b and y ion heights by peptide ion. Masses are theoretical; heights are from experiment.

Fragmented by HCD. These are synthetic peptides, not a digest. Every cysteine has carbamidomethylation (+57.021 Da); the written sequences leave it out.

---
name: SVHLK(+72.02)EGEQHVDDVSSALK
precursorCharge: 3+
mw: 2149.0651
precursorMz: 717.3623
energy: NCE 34
masses: [147.113,187.108,260.197,324.167,331.234,412.219,418.266,437.251,505.298,535.777,604.366,609.299,637.367,692.839,719.393,757.360,766.409,773.860,823.394,834.420,857.418,866.910,910.427,913.960,933.489,952.473,982.490,1070.548,1080.532,1217.591]
heights: [755,69,468,1000,87,371,122,266,177,337,187,216,179,81,192,180,119,543,203,735,507,104,99,302,521,197,174,333,317,76]
ann: ["y1","b2","y2","b3","y3","b7++","y4","b4","y5","y10++","y6","b10++","b5","y13++","y7","y14++","b6","b13++","b14++","y8","y15++","b15++","b16++","y16++","y9","b8","y17++","y10","b9","b10"]

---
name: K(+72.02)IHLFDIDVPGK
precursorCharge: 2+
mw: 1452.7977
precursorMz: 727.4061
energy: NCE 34
masses: [147.113,204.134,301.187,314.207,400.255,413.727,451.266,515.282,527.782,564.350,570.806,628.366,711.419,826.446,890.462,939.530,1003.546,1054.557,1140.605,1153.625]
heights: [146,236,1000,29,140,29,318,12,22,140,68,19,77,162,61,66,59,393,49,133]
ann: ["y1","y2","y3","b2","y4","b6++","b3","y5","b8++","b4","y10++","y6","b5","b6","y8","b7","y9","b8","y10","b9"]

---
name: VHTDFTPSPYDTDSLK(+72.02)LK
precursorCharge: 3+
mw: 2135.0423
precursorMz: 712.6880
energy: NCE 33
masses: [147.113,237.135,260.197,338.182,453.209,460.313,573.397,600.278,626.327,660.429,701.325,775.456,876.504,885.410,991.531,1154.594,1251.647,1338.679]
heights: [337,747,190,184,187,388,183,471,651,415,1000,436,517,421,991,777,450,86]
ann: ["y1","b2","y2","b3","b4","y3","y4","b5","y10++","y5","b6","y6","y7","b8","y8","y9","y10","y11"]

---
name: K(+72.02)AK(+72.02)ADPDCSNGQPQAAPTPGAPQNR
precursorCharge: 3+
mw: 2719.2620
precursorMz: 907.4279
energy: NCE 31
masses: [175.119,272.160,289.162,370.196,417.220,472.277,504.765,514.273,543.314,585.310,642.332,644.777,652.839,658.341,739.385,755.393,840.432,870.420,937.485,1008.522,1079.559,1207.618,1231.526,1304.671]
heights: [121,129,17,82,39,211,42,365,94,77,31,87,185,279,349,16,29,24,1000,174,176,29,15,286]
ann: ["y1","b2","y2","y7++","y3","b3","y10++","y4","b4","y5","y6","b11++","y13++","b5","y7","b6","y8","b7","y9","y10","y11","y12","b10","y13"]

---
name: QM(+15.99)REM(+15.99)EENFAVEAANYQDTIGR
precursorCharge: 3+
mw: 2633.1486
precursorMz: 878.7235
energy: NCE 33
masses: [175.119,232.140,345.224,419.165,446.272,483.686,519.254,540.708,561.299,614.242,649.761,689.358,699.295,852.421,966.366,966.464,1037.501,1080.408,1108.538,1237.581,1298.514,1336.649,1407.686]
heights: [301,332,65,93,492,56,188,483,332,452,369,395,119,373,110,679,1000,155,821,910,128,335,157]
ann: ["y1","y2","y3","b6++","y4","b7++","y9++","b8++","y5","b9++","b10++","y6","b11++","y7","b7","y8","y9","b8","y10","y11","b10","y12","y13"]